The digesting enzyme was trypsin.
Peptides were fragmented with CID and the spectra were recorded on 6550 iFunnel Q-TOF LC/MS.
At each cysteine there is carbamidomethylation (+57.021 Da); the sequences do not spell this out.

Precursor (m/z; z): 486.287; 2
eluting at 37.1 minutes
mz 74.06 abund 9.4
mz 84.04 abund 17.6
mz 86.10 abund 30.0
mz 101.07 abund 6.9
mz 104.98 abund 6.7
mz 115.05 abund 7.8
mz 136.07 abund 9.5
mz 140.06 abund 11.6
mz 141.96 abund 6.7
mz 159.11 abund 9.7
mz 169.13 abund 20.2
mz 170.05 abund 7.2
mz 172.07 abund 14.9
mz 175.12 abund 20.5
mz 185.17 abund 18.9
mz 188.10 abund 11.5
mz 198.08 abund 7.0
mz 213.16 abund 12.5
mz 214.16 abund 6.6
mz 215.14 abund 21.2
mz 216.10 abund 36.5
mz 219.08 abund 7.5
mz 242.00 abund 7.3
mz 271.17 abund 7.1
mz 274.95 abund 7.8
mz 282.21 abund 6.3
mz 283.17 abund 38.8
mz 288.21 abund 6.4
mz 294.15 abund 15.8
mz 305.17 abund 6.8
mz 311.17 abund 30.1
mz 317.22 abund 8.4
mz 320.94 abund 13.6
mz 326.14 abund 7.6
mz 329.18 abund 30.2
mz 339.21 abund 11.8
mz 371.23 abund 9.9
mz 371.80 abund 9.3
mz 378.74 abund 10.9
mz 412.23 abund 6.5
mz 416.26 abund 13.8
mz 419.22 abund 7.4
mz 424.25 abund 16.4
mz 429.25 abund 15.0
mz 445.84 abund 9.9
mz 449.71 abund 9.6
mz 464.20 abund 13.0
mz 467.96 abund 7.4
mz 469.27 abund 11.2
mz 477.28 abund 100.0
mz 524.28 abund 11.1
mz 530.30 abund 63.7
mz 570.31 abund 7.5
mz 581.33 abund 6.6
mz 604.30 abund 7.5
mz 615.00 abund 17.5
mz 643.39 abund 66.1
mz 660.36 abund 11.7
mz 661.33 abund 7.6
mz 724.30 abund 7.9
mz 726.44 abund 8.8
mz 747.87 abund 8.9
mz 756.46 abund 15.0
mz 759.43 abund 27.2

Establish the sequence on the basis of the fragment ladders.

The precursor has m/z 486.287 and charge 2+, which gives a neutral mass of 970.559 Da.

Beginning at water plus a proton (19.018), read the y ions from the C-terminus:
y1 175.12: +156.10 = R
y2 288.21: +113.09 = L/I
y3 416.26: +128.05 = Q
y4 530.30: +114.04 = N
y5 643.39: +113.09 = L/I
y6 756.46: +113.07 = L/I
How far from the last y ion to MH+? 215.11 = maybe N + T, or Q + S; order not shown

b series, read from the N-terminus, beginning at a proton (1.007):
b? 216.10: +215.09 = maybe N + T, or Q + S; order not shown
b? 329.18: +113.08 = L/I

From these steps alone: [gap 215.09]LLNQLR. Any L could be I.

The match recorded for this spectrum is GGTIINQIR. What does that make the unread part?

Gap 215.09 -> GGT (215.091)
Peptide mass: 970.556 Da (calculated).

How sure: high
Fragment annotation: 175.12 is y1, 288.21 is y2, 416.26 is y3, 530.30 is y4, 643.39 is y5, 756.46 is y6, 378.74 is y6++, 216.10 is b3, 329.18 is b4, 271.17 is y2-NH3, 198.08 is b3-H2O, 311.17 is b4-H2O, 424.25 is b5-H2O, 477.28 is parent-H2O++, 74.06 is immonium T, 86.10 is immonium L/I, 101.07 is immonium Q